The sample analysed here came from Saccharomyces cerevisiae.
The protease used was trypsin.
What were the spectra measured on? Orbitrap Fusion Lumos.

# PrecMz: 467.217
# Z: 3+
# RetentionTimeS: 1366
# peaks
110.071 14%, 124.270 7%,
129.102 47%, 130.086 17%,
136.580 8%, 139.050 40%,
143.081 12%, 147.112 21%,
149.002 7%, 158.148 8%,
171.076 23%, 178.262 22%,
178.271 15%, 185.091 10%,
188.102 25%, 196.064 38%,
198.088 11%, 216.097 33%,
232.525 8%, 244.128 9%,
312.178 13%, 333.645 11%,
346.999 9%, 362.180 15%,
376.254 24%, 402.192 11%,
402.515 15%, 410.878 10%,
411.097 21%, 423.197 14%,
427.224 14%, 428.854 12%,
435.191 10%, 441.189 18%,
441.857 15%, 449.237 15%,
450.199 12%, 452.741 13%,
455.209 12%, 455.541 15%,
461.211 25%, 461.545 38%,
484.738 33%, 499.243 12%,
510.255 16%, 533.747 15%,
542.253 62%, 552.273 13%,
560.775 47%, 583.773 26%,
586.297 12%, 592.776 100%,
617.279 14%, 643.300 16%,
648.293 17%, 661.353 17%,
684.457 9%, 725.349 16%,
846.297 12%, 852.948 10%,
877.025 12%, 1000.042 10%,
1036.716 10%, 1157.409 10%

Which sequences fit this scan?
NTTDDKSM(ox)DTKK
Chance of being right: 0.99

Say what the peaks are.
129.102  y1-H2O
130.086  y1-NH3
147.112  y1
188.102  a2
198.088  b2-H2O
216.097  b2
376.254  y3
427.224  y7 2+
452.741  y8-CH4SO 2+
461.211  parent-H2O 3+
461.545  parent-NH3 3+
484.738  y8 2+
510.255  y9-CH4SO 2+
542.253  y9 2+
560.775  y10-CH4SO 2+
583.773  y10-H2O 2+
592.776  y10 2+
643.300  y11 2+
661.353  y6-CH4SO
725.349  y6

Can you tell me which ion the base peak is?
Identity of m/z 592.776: y10 2+ - the last 10 residues (TDDKSMDTKK), charge 2+.

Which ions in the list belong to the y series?
y1, y3, y6, y7, y8, y9, y10 and y11.